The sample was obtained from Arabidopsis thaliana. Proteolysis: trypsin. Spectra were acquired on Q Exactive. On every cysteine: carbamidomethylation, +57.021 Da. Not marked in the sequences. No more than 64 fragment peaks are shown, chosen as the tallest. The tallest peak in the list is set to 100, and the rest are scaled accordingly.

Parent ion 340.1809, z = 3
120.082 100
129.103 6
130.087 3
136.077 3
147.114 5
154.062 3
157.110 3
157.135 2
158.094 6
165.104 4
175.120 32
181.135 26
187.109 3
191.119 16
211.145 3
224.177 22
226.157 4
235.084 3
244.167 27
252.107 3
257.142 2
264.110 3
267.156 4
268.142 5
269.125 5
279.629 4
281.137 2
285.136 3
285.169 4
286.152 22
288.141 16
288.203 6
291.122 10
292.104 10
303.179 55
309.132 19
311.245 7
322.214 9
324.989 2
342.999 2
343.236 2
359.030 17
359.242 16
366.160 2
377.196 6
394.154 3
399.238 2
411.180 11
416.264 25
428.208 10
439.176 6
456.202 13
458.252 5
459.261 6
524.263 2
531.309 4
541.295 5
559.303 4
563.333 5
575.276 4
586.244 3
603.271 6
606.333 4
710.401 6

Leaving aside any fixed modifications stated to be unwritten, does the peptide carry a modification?
No, nothing to report.

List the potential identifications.
GNHFFIQR
Certainty: 0.99

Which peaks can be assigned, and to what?
imm(F) 120.082 | b2-18 154.062 | y1-18 157.110 | y1-17 158.094 | y1 175.120 | HF-28 internal 257.142 | a3 281.137 | HF internal 285.136 | y2-18 285.169 | y2-17 286.152 | b3-18 291.122 | b3-17 292.104 | y2 303.179 | b3 309.132 | y3-17 399.238 | y3 416.264 | a4 428.208 | b4-17 439.176 | b4 456.202 | y4 563.333 | a5 575.276 | b5-17 586.244 | b5 603.271 | y5 710.401